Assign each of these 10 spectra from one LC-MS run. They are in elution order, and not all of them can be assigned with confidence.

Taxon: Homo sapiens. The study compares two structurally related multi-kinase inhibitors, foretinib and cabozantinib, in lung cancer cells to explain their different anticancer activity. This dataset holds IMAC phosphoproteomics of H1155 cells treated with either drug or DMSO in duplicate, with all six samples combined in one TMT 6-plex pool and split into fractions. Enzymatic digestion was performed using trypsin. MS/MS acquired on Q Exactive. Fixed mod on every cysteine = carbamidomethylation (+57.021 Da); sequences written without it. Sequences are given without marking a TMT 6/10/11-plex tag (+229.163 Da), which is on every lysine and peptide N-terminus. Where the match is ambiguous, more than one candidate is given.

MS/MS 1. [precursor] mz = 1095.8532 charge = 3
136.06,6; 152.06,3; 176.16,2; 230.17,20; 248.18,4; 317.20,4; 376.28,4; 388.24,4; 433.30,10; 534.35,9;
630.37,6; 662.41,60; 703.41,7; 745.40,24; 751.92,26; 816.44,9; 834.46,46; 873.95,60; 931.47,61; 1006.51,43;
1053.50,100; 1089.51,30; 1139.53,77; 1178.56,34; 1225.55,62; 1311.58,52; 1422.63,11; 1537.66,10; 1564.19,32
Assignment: SALEDKERDEDDEDGDGDGDGATGK selected as M+2
Probability correct: 99%
Other candidates: none in contention
Theoretical neutral mass: 3282.5216 Da
Residues the ladder does not order: L3-E4, K6-D9, E13-D14, G15-D16, G17-D18, G19-D20, G21-A22
Assigned peaks:
376.28 y1
433.30 y2
534.35 y3
662.41 y5
834.46 y7
1006.51 y9
1178.56 y11
1422.63 y13
1537.66 y14
317.20 b1
388.24 b2
630.37 b4
745.40 b5
751.92 b9(2+)
816.44 b10(2+)
873.95 b11(2+)
931.47 b12(2+)
1053.50 b14(2+)
1139.53 b16(2+)
1225.55 b18(2+)
1311.58 b20(2+)
1089.51 precursor-NH3(3+)
230.17 intact tag

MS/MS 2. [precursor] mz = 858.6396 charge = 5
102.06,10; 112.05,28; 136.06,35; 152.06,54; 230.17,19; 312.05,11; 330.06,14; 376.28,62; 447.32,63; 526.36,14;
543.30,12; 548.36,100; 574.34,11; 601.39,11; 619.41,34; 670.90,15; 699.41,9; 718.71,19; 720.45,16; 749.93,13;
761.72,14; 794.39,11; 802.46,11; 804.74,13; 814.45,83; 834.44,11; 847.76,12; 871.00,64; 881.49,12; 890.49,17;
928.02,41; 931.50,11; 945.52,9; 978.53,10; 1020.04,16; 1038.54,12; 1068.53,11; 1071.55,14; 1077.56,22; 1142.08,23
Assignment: IKTLHCEGTEINS[Phospho]DDEQESKEVEETATAK selected as M+1
Probability correct: 65%
Other candidates: IKTLHCEGTEINSDDEQES[Phospho]KEVEETATAK selected as M+1 (confidence 30%)
Assigned peaks (first sequence):
376.28 y1
447.32 y2
548.36 y3
619.41 y4
720.45 y5
978.53 y7
890.49 y12(2+)
526.36 b5(2+)
670.90 b7(2+)
699.41 b8(2+)
749.93 b9(2+)
814.45 b10(2+)
543.30 b10(3+)
871.00 b11(2+)
928.02 b12(2+)
794.39 b16(3+)
601.39 y4-H2O
881.49 y12-H2O(2+)
945.52 y13-H2O(2+)
1020.04 b14-H3PO4(2+)
1077.56 b15-H3PO4(2+)
1142.08 b16-H3PO4(2+)
574.34 int. ESK
102.06 immonium E
230.17 intact tag

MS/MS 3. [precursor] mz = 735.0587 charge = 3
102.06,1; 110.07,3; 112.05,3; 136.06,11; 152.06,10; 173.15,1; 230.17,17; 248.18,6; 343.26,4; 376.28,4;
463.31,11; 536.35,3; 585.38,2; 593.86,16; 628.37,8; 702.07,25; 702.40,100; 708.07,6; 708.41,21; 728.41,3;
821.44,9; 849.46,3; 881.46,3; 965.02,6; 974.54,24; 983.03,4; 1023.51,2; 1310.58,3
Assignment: LLEKEDS[Phospho]EAADSK selected as M+1
Probability correct: 99%
Other candidates: none in contention
Theoretical neutral mass: 2201.1437 Da
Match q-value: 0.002
Residues the ladder does not order: L2-E3, K4-E5, E8-D11
Assigned peaks:
376.28 y1
463.31 y2
849.46 y6
343.26 b1
585.38 b3
536.35 b5(2+)
593.86 b6(2+)
702.40 y5-H2O
628.37 b7-H3PO4(2+)
728.41 b9-H3PO4(2+)
821.44 b11-H3PO4(2+)
702.07 precursor-H3PO4(3+)
102.06 immonium E
230.17 intact tag

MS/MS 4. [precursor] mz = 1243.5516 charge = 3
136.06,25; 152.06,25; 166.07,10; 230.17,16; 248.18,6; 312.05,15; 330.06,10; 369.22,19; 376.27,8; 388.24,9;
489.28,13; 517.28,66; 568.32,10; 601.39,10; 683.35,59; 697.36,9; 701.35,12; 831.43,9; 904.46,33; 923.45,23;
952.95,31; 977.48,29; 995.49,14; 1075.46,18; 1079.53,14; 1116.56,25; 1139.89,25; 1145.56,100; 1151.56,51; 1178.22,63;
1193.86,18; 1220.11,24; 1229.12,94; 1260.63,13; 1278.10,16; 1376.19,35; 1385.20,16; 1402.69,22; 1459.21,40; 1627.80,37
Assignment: GTEPS[Phospho]PGGTPQPS[Phospho]RPVS[Phospho]PAGPPEGVPEEAQPPR
Probability correct: 60%
Other candidates: GTEPS[Phospho]PGGT[Phospho]PQPSRPVS[Phospho]PAGPPEGVPEEAQPPR (confidence 15%); GTEPSPGGT[Phospho]PQPS[Phospho]RPVS[Phospho]PAGPPEGVPEEAQPPR (confidence 10%)
Assigned peaks (first sequence):
369.22 y3
568.32 y5
697.36 y6
923.45 y8
1079.53 y10
1402.69 y13
1627.80 y16
388.24 b2
517.28 b3
683.35 b5-H3PO4
995.49 b9-H3PO4
1075.46 b9-H2O
489.28 a3
230.17 intact tag

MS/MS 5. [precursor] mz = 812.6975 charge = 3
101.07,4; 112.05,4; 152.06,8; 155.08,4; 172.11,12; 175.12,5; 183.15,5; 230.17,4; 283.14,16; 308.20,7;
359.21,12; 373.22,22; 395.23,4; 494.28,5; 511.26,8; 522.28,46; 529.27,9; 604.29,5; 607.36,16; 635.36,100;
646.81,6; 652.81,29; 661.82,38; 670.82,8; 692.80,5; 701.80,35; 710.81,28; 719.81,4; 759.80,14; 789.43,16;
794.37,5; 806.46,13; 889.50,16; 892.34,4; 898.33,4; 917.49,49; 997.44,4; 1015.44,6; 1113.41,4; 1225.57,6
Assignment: EYIPGQPPLSQSS[Phospho]DSS[Phospho]PTR selected as M+1
Probability correct: 35%
Other candidates: EYIPGQPPLSQS[Phospho]SDSS[Phospho]PTR selected as M+1 (confidence 30%); EYIPGQPPLSQSS[Phospho]DS[Phospho]SPTR selected as M+1 (confidence 10%); EYIPGQPPLSQS[Phospho]SDS[Phospho]SPTR selected as M+1 (confidence 10%)
Assigned peaks (first sequence):
175.12 y1
373.22 y3
759.80 y13(2+)
359.21 b1
522.28 b2
635.36 b3
789.43 b5
917.49 b6
529.27 y5-H3PO4
898.33 y8-H3PO4
1113.41 y10-H3PO4
710.81 y13-H3PO4(2+)
892.34 y16-NH3(2+)
494.28 a2
607.36 a3
889.50 a6
155.08 int. PG
283.14 int. PGQ
308.20 int. PPL
395.23 int. PPLS
101.07 immonium Q
230.17 intact tag

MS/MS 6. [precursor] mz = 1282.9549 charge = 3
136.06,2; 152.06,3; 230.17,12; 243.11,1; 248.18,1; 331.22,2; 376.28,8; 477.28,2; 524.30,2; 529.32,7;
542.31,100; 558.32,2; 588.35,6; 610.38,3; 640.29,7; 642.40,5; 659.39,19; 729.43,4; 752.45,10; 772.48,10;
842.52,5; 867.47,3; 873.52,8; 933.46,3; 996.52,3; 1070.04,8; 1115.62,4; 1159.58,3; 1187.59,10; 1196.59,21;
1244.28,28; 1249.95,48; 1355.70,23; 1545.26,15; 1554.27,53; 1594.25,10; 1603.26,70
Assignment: TQT[Phospho]PPVSPAPQPTEERLPSS[Phospho]PVYEDAASFK selected as M+2
Probability correct: 75%
Other candidates: TQT[Phospho]PPVS[Phospho]PAPQPTEERLPSSPVYEDAASFK selected as M+2 (confidence 5%); TQT[Phospho]PPVSPAPQPTEERLPS[Phospho]SPVYEDAASFK selected as M+2 (confidence 5%)
Assigned peaks (first sequence):
376.28 y1
610.38 y3
752.45 y5
867.47 y6
996.52 y7
1159.58 y8
1355.70 y10
331.22 b1
640.29 b3
933.46 b6
1070.04 b17(2+)
542.31 b3-H3PO4
1196.59 b20-H3PO4(2+)
230.17 intact tag

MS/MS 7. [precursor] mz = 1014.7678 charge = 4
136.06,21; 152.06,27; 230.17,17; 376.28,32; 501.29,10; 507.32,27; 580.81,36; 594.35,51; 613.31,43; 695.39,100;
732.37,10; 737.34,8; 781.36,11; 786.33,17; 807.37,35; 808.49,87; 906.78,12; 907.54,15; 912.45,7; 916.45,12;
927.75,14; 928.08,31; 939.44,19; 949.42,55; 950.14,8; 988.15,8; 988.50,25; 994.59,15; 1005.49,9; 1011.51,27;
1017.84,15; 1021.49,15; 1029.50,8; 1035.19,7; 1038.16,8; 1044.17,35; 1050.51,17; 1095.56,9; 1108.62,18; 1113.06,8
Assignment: EESYS[Phospho]PSKDRNIITEGNGTESLNSVITSMK selected as M+2
Probability correct: 50%
Other candidates: EES[Phospho]YSPSKDRNIITEGNGTESLNSVITSMK selected as M+2 (confidence 25%); EES[Phospho]YSPSKDRNIITEGN[Deamidated]GTESLNSVITSMK selected as M+1 (confidence 15%)
Assigned peaks (first sequence):
376.28 y1
507.32 y2
594.35 y3
695.39 y4
808.49 y5
907.54 y6
994.59 y7
1108.62 y8
781.36 b9(2+)
916.45 b11(2+)
1029.50 b13(2+)
807.37 b5-H3PO4
732.37 b9-H3PO4(2+)
1095.56 b15-H3PO4(2+)
230.17 intact tag

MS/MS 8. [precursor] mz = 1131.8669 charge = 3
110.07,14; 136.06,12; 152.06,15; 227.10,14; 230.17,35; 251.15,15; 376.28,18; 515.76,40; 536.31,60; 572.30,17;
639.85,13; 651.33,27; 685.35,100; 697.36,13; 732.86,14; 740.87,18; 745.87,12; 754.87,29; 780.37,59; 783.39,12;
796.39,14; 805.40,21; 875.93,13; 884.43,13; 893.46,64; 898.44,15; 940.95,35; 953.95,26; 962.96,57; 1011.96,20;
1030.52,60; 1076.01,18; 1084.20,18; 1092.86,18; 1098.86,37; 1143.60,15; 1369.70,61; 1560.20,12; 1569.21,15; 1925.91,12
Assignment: WKGYTS[Phospho]DDDTWEPEIHLEDCK selected as M+2
Probability correct: 75%
Other candidates: WKGYT[Phospho]SDDDTWEPEIHLEDCK selected as M+2 (confidence 25%)
Assigned peaks (first sequence):
376.28 y1
536.31 y2
651.33 y3
780.37 y4
893.46 y5
1030.52 y6
515.76 y6(2+)
1143.60 y7
572.30 y7(2+)
1369.70 y9
685.35 y9(2+)
740.87 y10-H2O(2+)
884.43 y12-H2O(2+)
639.85 b7-H3PO4(2+)
697.36 b8-H3PO4(2+)
754.87 b9-H3PO4(2+)
805.40 b10-H3PO4(2+)
898.44 b11-H3PO4(2+)
962.96 b12-H3PO4(2+)
1076.01 b14-H3PO4(2+)
227.10 int. EP
251.15 int. IH
110.07 immonium H
230.17 intact tag

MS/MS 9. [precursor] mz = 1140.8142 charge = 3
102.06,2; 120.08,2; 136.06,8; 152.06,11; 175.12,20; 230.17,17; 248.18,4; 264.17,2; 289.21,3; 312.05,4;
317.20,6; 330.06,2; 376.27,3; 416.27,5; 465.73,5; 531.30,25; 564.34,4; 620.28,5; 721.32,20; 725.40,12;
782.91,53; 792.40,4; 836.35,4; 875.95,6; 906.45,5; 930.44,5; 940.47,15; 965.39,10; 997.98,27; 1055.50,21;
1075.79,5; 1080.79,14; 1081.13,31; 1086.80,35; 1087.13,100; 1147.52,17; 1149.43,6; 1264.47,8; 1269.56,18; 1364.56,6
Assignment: SVDFNNWKDWEDDSDEDM[Oxidation]S[Phospho]NFDR
Probability correct: 65%
Other candidates: SVDFNNWKDWEDDS[Phospho]DEDM[Oxidation]SNFDR (confidence 30%)
Assigned peaks (first sequence):
175.12 y1
317.20 b1
416.27 b2
531.30 b3
792.40 b5
906.45 b6
725.40 b8(2+)
782.91 b9(2+)
875.95 b10(2+)
940.47 b11(2+)
997.98 b12(2+)
1055.50 b13(2+)
620.28 y5-H3PO4
1147.52 b15-H2O(2+)
1269.56 b17-H2O(2+)
289.21 a1
102.06 immonium E
120.08 immonium F
230.17 intact tag

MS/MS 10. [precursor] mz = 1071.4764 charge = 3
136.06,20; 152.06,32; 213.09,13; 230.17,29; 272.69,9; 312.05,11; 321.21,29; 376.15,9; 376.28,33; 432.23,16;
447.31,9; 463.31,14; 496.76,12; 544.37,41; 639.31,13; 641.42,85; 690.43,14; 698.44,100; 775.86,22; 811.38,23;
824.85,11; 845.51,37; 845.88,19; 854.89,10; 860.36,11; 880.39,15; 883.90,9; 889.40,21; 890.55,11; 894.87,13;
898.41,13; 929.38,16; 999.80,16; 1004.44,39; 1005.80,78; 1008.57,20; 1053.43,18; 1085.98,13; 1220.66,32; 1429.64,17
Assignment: FRFNS[Phospho]ESES[Phospho]GSEASSPDYFGPPAK selected as M+1
Probability correct: 30%
Other candidates: FRFNS[Phospho]ESESGS[Phospho]EASSPDYFGPPAK selected as M+1 (confidence 25%); FRFNS[Phospho]ES[Phospho]ESGSEASSPDYFGPPAK selected as M+1 (confidence 20%)
Assigned peaks (first sequence):
376.28 y1
447.31 y2
544.37 y3
272.69 y3(2+)
641.42 y4
321.21 y4(2+)
698.44 y5
845.51 y6
1008.57 y7
1220.66 y9
496.76 b6-H3PO4(2+)
824.85 b12-H3PO4(2+)
860.36 b13-H3PO4(2+)
1053.43 b17-H3PO4(2+)
213.09 int. PD
376.15 int. PDY
230.17 intact tag